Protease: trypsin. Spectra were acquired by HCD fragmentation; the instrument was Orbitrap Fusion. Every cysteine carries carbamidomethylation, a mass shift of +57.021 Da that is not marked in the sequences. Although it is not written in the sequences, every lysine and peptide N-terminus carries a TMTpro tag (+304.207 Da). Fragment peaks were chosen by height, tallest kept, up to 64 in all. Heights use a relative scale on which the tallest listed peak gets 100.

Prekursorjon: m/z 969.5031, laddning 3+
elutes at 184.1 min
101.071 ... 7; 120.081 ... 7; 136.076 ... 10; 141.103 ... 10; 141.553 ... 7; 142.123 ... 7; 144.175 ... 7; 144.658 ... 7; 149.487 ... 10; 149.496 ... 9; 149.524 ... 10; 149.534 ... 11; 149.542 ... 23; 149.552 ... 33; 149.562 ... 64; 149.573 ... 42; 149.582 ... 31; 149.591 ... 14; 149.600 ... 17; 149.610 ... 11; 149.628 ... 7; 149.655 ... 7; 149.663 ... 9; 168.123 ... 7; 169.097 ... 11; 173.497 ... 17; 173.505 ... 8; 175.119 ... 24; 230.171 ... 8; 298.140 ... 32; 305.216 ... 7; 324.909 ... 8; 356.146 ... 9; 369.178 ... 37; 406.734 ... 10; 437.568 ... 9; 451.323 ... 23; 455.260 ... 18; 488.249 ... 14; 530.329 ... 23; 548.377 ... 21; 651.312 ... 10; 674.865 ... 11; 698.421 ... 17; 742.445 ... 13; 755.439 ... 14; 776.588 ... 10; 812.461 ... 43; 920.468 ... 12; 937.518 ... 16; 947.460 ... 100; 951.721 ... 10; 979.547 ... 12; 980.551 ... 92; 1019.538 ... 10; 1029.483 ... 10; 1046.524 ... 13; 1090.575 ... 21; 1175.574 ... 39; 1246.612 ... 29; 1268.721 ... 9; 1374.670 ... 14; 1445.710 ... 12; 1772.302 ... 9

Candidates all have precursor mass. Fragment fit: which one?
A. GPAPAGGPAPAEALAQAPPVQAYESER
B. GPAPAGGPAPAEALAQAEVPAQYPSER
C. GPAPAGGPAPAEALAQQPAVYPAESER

Pick B, GPAPAGGPAPAEALAQAEVPAQYPSER.

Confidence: confident
Fragment matches:
y8 947.460
b9 980.551
b7 812.461
y10 1175.574
internal APAE 369.178
internal PAE 298.140
y11 1246.612
y1 175.119
b3 530.329
b5 698.421
y12 1374.670
b6 755.439
y4 488.249
y9 1046.524
y13 1445.710
y5 651.312
imm Y 136.076
whole tag 305.216
imm Q 101.071